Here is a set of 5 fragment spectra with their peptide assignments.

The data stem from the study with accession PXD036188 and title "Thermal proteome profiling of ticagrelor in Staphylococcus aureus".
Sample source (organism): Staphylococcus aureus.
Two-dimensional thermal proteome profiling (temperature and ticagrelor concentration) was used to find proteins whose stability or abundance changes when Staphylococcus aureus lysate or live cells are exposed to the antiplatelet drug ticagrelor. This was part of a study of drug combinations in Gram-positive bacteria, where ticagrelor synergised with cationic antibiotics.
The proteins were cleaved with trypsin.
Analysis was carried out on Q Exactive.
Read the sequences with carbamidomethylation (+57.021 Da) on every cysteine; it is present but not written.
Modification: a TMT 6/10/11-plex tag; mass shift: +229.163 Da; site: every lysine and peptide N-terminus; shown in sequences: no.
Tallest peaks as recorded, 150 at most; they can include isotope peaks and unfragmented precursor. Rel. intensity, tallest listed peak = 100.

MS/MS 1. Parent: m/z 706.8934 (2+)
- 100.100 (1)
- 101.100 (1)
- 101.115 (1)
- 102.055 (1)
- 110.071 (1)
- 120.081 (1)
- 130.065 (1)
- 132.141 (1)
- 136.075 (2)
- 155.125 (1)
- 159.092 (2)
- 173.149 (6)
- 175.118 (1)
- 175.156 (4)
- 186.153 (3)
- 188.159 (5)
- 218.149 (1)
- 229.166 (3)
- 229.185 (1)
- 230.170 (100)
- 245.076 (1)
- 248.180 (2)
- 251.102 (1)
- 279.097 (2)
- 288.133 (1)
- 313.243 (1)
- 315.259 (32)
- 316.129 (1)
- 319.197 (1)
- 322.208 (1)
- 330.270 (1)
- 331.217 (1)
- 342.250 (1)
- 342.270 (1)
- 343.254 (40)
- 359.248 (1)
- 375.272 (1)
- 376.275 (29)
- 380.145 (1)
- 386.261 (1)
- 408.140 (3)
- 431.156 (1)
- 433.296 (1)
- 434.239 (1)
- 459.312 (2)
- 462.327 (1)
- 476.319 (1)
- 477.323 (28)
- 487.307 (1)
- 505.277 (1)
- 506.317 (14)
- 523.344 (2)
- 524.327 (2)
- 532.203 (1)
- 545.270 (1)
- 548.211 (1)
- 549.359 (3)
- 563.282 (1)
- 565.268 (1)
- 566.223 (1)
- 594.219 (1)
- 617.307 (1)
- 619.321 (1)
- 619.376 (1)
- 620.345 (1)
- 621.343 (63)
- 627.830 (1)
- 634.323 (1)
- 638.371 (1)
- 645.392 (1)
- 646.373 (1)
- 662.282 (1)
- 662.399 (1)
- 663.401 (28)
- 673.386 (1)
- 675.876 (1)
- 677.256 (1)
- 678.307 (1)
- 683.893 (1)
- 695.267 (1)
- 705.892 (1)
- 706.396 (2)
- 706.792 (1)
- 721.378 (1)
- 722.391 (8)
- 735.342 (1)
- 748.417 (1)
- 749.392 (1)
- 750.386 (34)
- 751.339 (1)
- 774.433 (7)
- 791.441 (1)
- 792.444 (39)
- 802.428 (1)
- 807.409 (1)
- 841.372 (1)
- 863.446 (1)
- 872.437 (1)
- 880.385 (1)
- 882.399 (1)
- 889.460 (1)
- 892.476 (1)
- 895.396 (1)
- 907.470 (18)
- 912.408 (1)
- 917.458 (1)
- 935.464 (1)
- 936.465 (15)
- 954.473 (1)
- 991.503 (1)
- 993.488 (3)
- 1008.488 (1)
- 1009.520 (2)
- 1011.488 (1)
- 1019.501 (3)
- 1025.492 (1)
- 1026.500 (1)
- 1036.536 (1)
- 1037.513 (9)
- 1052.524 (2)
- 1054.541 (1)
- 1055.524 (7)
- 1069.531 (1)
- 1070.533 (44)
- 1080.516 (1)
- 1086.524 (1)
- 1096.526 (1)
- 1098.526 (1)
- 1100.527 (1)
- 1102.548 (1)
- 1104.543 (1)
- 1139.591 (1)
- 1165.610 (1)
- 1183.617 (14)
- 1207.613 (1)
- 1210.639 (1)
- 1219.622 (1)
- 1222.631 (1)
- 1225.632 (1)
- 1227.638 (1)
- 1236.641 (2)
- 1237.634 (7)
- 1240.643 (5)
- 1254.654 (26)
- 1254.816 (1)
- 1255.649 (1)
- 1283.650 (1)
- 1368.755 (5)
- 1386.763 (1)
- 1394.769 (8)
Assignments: {"102.06": "Imm-E", "136.08": "Imm-Y", "159.09": "Imm-W", "230.17": "tag ion", "245.08": "internal-DE", "251.10": "internal-YD-28", "279.10": "internal-YD", "288.13": "internal-WT", "315.26": "a1", "316.13": "internal-EW", "343.25": "b1", "359.25": "y1-17", "376.28": "y1", "408.14": "internal-YDE", "431.16": "internal-DEW", "459.31": "y2-18", "477.32": "y2", "506.32": "b2", "532.20": "internal-DEWT", "594.22": "internal-YDEW", "621.34": "b3", "645.39": "y3-18", "646.37": "y3-17", "663.40": "y3", "722.39": "a4", "750.39": "b4", "774.43": "y4-18", "792.44": "y4", "889.46": "y5-18", "907.47": "y5", "936.47": "b5", "1009.52": "a6", "1019.50": "b6-18", "1037.51": "b6", "1052.52": "y6-18", "1070.53": "y6"}
Possible peptides:
1) IYDEWTK, 99%
Calculated mass: 1411.7753 Da; Intensity explained: 76%

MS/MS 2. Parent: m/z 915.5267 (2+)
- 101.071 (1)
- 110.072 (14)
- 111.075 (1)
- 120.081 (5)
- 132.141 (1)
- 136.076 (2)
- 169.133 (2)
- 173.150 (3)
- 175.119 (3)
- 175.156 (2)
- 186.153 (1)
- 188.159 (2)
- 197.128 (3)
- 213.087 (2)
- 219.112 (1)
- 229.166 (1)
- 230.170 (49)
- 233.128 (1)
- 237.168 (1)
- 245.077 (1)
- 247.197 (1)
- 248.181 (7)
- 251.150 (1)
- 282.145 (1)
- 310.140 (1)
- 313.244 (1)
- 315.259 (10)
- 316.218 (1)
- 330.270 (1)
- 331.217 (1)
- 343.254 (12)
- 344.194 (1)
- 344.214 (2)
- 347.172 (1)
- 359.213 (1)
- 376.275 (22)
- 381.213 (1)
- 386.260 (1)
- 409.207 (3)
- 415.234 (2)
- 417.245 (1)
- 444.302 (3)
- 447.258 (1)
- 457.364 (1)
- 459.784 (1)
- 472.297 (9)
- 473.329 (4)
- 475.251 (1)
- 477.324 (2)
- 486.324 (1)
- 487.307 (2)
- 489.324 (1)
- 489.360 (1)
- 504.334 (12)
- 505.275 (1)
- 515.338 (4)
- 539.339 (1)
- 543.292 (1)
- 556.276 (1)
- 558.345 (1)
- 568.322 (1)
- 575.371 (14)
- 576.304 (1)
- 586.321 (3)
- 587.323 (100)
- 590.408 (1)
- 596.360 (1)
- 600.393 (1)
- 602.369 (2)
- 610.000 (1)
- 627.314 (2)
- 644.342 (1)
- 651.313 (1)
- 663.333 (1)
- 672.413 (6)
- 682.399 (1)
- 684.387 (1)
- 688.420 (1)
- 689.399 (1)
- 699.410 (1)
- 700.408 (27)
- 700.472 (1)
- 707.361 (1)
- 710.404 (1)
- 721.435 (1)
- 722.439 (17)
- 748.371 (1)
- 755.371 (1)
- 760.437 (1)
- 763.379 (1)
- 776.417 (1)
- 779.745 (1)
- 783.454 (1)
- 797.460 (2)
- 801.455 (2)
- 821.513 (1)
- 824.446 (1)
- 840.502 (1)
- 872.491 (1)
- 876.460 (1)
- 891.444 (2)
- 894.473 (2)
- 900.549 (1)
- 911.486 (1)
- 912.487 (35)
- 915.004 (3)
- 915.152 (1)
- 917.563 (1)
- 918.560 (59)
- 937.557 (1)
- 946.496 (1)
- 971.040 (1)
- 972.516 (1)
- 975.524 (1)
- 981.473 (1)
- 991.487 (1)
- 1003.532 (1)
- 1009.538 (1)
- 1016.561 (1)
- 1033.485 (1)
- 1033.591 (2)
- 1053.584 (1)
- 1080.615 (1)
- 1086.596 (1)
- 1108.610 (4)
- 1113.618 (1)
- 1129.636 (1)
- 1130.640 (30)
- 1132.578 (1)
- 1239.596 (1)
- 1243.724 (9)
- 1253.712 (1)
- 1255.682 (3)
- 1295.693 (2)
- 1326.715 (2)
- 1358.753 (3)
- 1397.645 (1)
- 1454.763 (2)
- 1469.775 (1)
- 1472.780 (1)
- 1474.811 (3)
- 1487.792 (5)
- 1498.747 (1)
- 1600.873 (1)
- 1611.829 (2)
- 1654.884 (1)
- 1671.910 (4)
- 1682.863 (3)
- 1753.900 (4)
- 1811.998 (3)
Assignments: {"101.07": "Imm-Q", "120.08": "Imm-F", "169.13": "internal-PV-28", "197.13": "internal-PV", "213.09": "internal-PD", "219.11": "internal-FA", "230.17": "tag ion", "245.08": "internal-ED", "310.14": "internal-PDP", "315.26": "a1", "343.25": "b1", "344.19": "internal-PVF", "347.17": "internal-FAQ", "376.28": "y1", "409.21": "internal-PDPV", "415.23": "internal-PVFA", "444.30": "a2", "459.78": "y6(2+)", "472.30": "b2", "486.32": "y2-18", "487.31": "y2-17", "504.33": "y2", "543.29": "internal-PVFAQ", "556.28": "internal-PDPVF", "558.35": "y3-17", "575.37": "y3", "587.32": "b3", "627.31": "internal-PDPVFA", "672.41": "a4", "682.40": "b4-18", "700.41": "b4", "722.44": "y4", "797.46": "b5", "821.51": "y5", "894.47": "b6-18", "912.49": "b6", "918.56": "y6", "1009.54": "b7", "1016.56": "y7-17", "1033.59": "y7", "1080.62": "a8", "1108.61": "b8", "1113.62": "y8-17", "1130.64": "y8", "1243.72": "y9", "1255.68": "b9", "1326.72": "b10", "1358.75": "y10", "1454.76": "b11", "1469.78": "y11-18", "1487.79": "y11"}
Possible peptides:
1) IEDIPDPVFAQK, 99%
Calculated mass: 1829.0340 Da; Intensity explained: 77%

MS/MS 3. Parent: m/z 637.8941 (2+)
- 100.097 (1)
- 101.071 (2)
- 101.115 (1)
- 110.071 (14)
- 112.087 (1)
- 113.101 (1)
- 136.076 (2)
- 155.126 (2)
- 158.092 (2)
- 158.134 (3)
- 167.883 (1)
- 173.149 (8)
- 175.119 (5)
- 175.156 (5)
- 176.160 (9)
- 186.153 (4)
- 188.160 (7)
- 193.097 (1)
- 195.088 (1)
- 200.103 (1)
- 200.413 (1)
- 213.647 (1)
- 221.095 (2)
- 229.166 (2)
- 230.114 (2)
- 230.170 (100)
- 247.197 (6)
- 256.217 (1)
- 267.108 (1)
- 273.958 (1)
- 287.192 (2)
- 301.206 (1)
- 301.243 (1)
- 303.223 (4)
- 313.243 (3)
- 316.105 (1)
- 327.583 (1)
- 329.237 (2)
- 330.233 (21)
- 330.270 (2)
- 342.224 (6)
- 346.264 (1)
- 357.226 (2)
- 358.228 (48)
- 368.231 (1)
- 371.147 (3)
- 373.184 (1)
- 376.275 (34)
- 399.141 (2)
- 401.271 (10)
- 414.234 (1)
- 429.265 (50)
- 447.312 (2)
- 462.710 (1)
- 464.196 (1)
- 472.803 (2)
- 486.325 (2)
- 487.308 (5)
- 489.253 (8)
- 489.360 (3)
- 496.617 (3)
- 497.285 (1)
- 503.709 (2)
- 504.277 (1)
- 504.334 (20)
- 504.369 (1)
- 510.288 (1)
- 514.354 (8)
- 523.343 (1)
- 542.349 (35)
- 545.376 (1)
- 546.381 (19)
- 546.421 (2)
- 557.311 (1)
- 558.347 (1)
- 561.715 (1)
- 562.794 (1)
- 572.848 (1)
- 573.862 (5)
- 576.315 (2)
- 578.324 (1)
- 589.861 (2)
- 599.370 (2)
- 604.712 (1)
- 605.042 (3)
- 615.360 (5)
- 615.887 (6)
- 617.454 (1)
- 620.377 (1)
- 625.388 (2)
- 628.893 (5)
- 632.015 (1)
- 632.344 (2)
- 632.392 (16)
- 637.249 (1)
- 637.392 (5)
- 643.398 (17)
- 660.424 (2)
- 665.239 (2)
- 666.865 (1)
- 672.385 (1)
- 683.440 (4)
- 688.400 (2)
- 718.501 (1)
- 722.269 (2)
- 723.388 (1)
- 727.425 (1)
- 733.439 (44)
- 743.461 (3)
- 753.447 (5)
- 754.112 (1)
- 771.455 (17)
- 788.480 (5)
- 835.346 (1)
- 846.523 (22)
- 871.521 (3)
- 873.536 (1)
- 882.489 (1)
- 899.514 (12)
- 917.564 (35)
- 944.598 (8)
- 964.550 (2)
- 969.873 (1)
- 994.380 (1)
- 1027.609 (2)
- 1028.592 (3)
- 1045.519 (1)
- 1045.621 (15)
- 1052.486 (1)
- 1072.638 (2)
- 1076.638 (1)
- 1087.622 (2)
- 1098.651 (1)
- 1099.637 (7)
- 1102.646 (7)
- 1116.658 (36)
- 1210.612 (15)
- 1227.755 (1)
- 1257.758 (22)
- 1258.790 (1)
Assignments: {"101.07": "Imm-Q", "230.11": "internal-TQ", "230.17": "tag ion", "330.23": "a1", "358.23": "b1", "376.28": "y1", "401.27": "a2", "414.23": "internal-AITQ", "429.27": "b2", "486.33": "y2-18", "487.31": "y2-17", "504.33": "y2", "514.35": "a3", "542.35": "b3", "615.36": "y3-17", "625.39": "b4-18", "628.89": "parent-18(2+)", "632.39": "y3", "643.40": "b4", "733.44": "y4", "743.46": "a5", "753.45": "b5-18", "771.46": "b5", "846.52": "y5", "871.52": "a6", "882.49": "b6-17", "899.51": "b6", "917.56": "y6"}
Possible peptides:
1) QAITQQK, 99%
Calculated mass: 1273.7760 Da; Intensity explained: 59%

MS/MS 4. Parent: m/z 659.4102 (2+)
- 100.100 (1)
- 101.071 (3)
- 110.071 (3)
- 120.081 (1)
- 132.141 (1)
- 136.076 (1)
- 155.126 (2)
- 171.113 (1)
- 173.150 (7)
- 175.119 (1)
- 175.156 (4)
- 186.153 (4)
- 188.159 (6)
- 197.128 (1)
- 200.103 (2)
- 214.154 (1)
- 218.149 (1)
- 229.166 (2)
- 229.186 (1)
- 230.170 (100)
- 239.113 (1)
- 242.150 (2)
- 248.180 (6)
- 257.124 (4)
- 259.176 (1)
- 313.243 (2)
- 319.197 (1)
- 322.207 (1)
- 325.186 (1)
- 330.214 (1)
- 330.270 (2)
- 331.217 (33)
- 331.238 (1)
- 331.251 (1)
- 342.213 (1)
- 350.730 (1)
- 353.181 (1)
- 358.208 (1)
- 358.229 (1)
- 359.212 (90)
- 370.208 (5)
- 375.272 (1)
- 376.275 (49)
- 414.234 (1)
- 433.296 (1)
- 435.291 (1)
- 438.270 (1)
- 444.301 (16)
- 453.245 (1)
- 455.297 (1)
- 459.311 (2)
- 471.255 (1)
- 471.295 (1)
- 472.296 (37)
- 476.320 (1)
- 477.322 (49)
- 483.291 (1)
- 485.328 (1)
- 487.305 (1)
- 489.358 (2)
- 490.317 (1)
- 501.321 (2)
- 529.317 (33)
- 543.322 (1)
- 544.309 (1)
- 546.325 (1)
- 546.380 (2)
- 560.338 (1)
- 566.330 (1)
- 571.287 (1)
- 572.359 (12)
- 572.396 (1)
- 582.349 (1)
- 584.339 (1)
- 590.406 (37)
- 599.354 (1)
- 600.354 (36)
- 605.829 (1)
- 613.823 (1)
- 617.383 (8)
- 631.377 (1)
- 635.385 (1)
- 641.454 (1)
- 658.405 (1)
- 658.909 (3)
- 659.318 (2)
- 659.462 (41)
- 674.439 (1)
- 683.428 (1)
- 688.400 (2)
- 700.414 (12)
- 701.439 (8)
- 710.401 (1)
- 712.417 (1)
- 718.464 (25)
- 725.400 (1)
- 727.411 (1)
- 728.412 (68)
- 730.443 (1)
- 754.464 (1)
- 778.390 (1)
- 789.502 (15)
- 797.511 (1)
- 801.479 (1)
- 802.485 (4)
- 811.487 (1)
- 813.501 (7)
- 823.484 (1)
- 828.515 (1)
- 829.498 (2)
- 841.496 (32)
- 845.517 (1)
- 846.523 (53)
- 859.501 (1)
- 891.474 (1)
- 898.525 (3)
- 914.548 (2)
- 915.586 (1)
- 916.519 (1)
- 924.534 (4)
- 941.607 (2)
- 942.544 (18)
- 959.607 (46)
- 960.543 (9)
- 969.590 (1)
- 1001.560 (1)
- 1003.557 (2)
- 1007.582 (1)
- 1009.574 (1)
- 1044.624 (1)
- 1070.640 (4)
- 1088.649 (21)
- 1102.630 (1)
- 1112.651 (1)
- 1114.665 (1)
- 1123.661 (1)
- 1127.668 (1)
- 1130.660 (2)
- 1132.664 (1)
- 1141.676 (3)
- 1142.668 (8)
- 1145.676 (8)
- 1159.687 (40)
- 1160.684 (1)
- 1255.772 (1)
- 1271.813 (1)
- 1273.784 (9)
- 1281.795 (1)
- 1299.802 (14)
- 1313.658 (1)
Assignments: {"101.07": "Imm-Q", "171.11": "internal-LG", "200.10": "internal-AQ", "214.15": "internal-QL-28", "230.17": "tag ion", "242.15": "internal-QL", "257.12": "internal-GAQ", "331.22": "a1", "350.73": "y4-18(2+)", "359.21": "b1", "370.21": "internal-LGAQ", "376.28": "y1", "414.23": "internal-AQLT", "444.30": "a2", "459.31": "y2-18", "472.30": "b2", "477.32": "y2", "501.32": "a3", "529.32": "b3", "572.36": "a4", "572.40": "y3-18", "582.35": "b4-18", "590.41": "y3", "600.35": "b4", "700.41": "a5", "701.44": "y4-17", "710.40": "b5-18", "718.46": "y4", "728.41": "b5", "789.50": "y5", "813.50": "a6", "823.48": "b6-18", "828.52": "y6-18", "829.50": "y6-17", "841.50": "b6", "846.52": "y6", "914.55": "a7", "924.53": "b7-18", "942.54": "b7", "959.61": "y7"}
Possible peptides:
1) ELGAQLTK, 99%
Calculated mass: 1316.8069 Da; Intensity explained: 74%; Source protein: Hypoxanthine-guanine phosphoribosyltransferase (hpt, P65827)

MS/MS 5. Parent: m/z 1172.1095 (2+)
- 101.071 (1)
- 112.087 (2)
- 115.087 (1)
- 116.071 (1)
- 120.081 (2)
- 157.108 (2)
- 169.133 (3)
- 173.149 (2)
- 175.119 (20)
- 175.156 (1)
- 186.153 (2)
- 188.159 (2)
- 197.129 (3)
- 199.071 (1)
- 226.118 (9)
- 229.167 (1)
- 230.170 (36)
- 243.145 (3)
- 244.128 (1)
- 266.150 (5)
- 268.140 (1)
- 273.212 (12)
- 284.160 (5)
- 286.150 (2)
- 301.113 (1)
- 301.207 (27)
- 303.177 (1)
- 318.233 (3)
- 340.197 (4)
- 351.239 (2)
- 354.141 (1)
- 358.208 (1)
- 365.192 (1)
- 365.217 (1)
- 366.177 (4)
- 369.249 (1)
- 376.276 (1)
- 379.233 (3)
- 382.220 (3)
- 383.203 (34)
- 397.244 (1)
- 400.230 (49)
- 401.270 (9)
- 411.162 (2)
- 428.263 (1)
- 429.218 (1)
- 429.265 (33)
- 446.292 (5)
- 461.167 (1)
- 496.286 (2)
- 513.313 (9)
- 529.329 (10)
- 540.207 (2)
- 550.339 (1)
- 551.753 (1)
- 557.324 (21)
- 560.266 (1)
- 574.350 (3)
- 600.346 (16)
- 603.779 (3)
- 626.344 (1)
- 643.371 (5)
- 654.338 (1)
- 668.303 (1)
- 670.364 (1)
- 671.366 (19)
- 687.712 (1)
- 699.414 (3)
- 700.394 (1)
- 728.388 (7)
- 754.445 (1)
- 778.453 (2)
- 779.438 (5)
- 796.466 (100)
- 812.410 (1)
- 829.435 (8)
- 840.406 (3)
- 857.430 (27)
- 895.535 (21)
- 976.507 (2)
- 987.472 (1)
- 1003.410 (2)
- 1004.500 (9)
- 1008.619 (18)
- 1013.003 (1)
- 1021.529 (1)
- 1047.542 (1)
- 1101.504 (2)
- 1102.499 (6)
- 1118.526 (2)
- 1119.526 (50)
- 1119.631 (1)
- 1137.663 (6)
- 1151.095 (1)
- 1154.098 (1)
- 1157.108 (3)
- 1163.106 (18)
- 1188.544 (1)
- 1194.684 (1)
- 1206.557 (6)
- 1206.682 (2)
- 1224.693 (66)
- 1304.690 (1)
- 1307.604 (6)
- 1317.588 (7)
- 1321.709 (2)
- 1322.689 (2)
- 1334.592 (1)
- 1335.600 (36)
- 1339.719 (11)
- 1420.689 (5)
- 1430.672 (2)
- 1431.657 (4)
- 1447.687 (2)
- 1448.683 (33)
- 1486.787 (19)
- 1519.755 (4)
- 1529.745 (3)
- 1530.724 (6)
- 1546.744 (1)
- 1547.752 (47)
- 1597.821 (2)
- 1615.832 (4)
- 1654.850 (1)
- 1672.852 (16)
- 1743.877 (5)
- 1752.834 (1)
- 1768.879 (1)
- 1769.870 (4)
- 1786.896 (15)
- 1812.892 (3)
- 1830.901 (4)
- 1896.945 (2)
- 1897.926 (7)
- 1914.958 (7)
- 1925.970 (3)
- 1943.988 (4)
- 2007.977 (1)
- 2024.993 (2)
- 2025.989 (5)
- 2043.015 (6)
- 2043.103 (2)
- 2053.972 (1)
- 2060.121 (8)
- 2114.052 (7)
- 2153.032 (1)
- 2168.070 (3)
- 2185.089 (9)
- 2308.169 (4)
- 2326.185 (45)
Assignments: {"101.07": "Imm-Q", "112.09": "Imm-R-17", "120.08": "Imm-F", "157.11": "y1-18", "169.13": "internal-VP-28", "175.12": "y1", "197.13": "internal-VP", "226.12": "internal-PQ", "230.17": "tag ion", "266.15": "internal-PVS-18", "273.21": "a1", "284.16": "internal-PVS", "286.15": "y2-17", "301.11": "internal-NGE", "301.21": "b1", "303.18": "y2", "382.22": "y3-18", "383.20": "y3-17", "397.24": "internal-PVSI", "400.23": "y3", "401.27": "a2", "429.27": "b2", "496.29": "y4-17", "513.31": "y4", "529.33": "a3", "557.32": "b3", "600.35": "y5", "643.37": "a4", "654.34": "b4-17", "670.36": "y12(2+)", "671.37": "b4", "699.41": "y6", "700.39": "a5", "728.39": "b5", "778.45": "y7-18", "779.44": "y7-17", "796.47": "y7", "829.44": "a6", "840.41": "b6-17", "857.43": "b6", "895.54": "y8", "976.51": "a7", "987.47": "b7-17", "1004.50": "b7", "1008.62": "y9", "1013.00": "y18-18(2+)", "1102.50": "b8-17", "1119.53": "b8", "1137.66": "y10", "1163.11": "parent-18(2+)", "1188.54": "b9-18", "1206.56": "b9", "1206.68": "y11-18", "1224.69": "y11", "1307.60": "a10", "1317.59": "b10-18", "1321.71": "y12-18", "1322.69": "y12-17", "1335.60": "b10", "1339.72": "y12", "1420.69": "a11", "1430.67": "b11-18", "1431.66": "b11-17", "1448.68": "b11", "1486.79": "y13", "1519.76": "a12", "1529.75": "b12-18", "1530.72": "b12-17", "1547.75": "b12", "1597.82": "y14-18", "1615.83": "y14", "1654.85": "y15-18", "1672.85": "y15", "1743.88": "b14", "1768.88": "y16-18", "1769.87": "y16-17", "1786.90": "y16", "1812.89": "b15-18", "1830.90": "b15", "1896.95": "y17-18", "1897.93": "y17-17", "1914.96": "y17", "1925.97": "b16-18", "1943.99": "b16", "2024.99": "y18-18", "2025.99": "y18-17", "2043.02": "y18"}
Possible peptides:
1) AQQNGEFDSEIVPVSIPQR, 99%
Calculated mass: 2342.2069 Da; Intensity explained: 86%; Source protein: Probable acetyl-CoA acyltransferase (SAV0354, Q99WM3)